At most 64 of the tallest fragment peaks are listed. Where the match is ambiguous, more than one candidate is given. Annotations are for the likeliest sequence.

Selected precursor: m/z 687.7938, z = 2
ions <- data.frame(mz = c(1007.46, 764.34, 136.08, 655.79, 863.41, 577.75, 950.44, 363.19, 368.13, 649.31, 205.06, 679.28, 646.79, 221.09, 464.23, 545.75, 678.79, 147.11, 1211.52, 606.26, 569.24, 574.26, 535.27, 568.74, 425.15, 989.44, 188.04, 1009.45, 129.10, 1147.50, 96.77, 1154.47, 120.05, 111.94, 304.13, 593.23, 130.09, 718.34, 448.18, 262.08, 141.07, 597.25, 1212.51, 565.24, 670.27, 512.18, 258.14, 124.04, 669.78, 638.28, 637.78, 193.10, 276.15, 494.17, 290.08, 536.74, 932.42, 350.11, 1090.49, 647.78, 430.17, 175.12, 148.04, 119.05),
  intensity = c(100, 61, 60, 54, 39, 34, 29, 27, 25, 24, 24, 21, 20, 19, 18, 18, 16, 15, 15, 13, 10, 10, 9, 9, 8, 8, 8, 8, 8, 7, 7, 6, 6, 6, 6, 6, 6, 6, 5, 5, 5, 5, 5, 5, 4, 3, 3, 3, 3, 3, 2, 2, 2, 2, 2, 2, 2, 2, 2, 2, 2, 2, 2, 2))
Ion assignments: 147.11 -> y1 +K, 276.15 -> y2 +E, 363.19 -> y3 +S, 464.23 -> y4 +T, 535.27 -> y5 +A, 649.31 -> y6 +N, 764.34 -> y7 +D, 863.41 -> y8 +V, 950.44 -> y9 +S, 1007.46 -> y10 +G, 577.75 -> y11++ +M[Oxidation], 1211.52 -> y12 +G, 606.26 -> y12++, 221.09 -> b2 +YG, 368.13 -> b3 +M[Oxidation], 425.15 -> b4 +G, 512.18 -> b5 +S, 129.10 -> y1-H2O, 130.09 -> y1-NH3, 258.14 -> y2-H2O, 932.42 -> y9-H2O, 989.44 -> y10-H2O, 1090.49 -> y11-CH4SO, 545.75 -> y11-CH4SO++, 568.74 -> y11-H2O++, 569.24 -> y11-NH3++, 574.26 -> y12-CH4SO++, 597.25 -> y12-H2O++, 304.13 -> b3-CH4SO, 350.11 -> b3-H2O, 448.18 -> b5-CH4SO, 494.17 -> b5-H2O, 593.23 -> b6-H2O, 193.10 -> a2, 655.79 -> precursor-CH4SO++, 678.79 -> precursor-H2O++, 679.28 -> precursor-NH3++, 205.06 -> internal GM[Oxidation], 262.08 -> internal GM[Oxidation]G, 136.08 -> imm. Y
Interpretation: YGM[Oxidation]GSVDNATSEK
Est. probability: 99%
PTMs: oxidation on M3 | Elemental formula: C55H87N15O24S | Monoisotopic mass: 1373.5769 Da | Precursor error: -2.8 ppm | Share of listed intensity explained: 86% | Precursor neutral mass: 1373.573 Da

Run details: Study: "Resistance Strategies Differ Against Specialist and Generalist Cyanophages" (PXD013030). The protease here was trypsin. Fragment spectra were generated by HCD and measured on Q Exactive.